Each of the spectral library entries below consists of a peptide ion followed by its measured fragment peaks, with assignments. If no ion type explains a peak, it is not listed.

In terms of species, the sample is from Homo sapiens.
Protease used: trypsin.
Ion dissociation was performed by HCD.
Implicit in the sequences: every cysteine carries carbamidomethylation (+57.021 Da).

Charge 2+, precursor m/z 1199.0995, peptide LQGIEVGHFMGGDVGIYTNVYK
	110.071(120) = immonium H
	120.081(142) = immonium F
	129.102(212) = y1-H2O+
	136.076(178) = immonium Y
	147.112(201) = y1+
	216.098(125) = int(TN)
	242.149(473) = b2+
	243.133(111) = int(IE)
	299.171(563) = b3+
	310.177(999) = y2+
	315.165(154) = int(TNV)
	409.247(147) = y3+
	523.287(409) = y4+
	624.335(702) = y5+
	787.393(538) = y6+
	834.442(743) = b8+
	957.515(196) = y8+
	981.507(235) = b9+
	1056.585(478) = y9+
	1078.535(194) = y20++
	1112.554(273) = b10+
	1190.594(615) = p-NH3++
	1285.639(601) = y12+
	1341.618(493) = b13+
	1610.792(200) = b16+
	1611.794(226) = b16+ isotope
	1757.819(652) = y16+
Assignment confidence: 99%

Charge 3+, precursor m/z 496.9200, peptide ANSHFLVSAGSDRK
	110.072(630) = immonium H
	112.088(98) = immonium R-NH3
	120.081(216) = immonium F
	129.103(930) = y1-H2O+
	130.087(245) = y1-NH3+
	147.113(426) = y1+
	158.093(157) = a2+
	169.061(71) = b2-NH3+
	186.088(148) = b2+
	216.098(191) = int(SAG)
	303.215(222) = y2+
	372.169(72) = int(SHF)
	382.185(52) = a4+
	410.179(54) = b4+
	418.241(77) = y3+
	485.253(52) = int(SHFL)
	505.278(172) = y4+
	529.252(60) = a5+
	540.224(62) = b5-NH3+
	557.248(388) = b5+
	562.295(999) = y5+
	633.332(541) = y6+
	653.308(65) = b6-NH3+
	670.334(534) = b6+
	702.350(54) = y7-H2O+
	720.365(890) = y7+
	769.404(195) = b7+
	819.442(60) = y8+
	838.422(73) = b8-H2O+
	839.415(71) = b8-NH3+
Assignment confidence: 90%